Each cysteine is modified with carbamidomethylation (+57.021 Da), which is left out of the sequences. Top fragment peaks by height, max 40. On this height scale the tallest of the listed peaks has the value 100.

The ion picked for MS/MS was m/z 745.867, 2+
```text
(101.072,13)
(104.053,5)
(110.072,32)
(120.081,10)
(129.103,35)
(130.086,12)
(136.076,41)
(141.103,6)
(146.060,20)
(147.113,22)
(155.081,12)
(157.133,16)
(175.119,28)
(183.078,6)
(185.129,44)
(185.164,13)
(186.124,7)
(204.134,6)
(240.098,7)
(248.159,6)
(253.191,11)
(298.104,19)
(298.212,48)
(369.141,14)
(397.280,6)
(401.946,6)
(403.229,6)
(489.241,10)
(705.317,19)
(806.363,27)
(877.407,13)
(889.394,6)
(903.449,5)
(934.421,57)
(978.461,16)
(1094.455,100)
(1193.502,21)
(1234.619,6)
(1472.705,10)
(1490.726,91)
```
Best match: LALVCGATSEGAGER
Confidence: near certain, 99%
Formula: C60H103N19O23S; Intensity explained: 55%; From protein: TOG domain-containing protein (Tb06.4F7.510, Q585Y8); Residues: 232-246; Precursor neutral mass: 1489.719 Da; Order not fixed by the main ion series: L1-A2, S9-E10, G11-E14
Marked peaks:
157.133 → a2
175.119 → y1
185.129 → b2
298.212 → b3
397.280 → b4
489.241 → y5
705.317 → y7
806.363 → y8
877.407 → y9
934.421 → y10
1094.455 → y11
1490.726 → parent

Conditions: The origin of the sample is Trypanosoma brucei. Conditions of this sample: material: cells; time: bloodstream form. The proteins had been digested by trypsin. The measurements were made on Q Exactive. These are deconvoluted peaks, so an ion of higher charge, the precursor included, can appear at its 1+ m/z.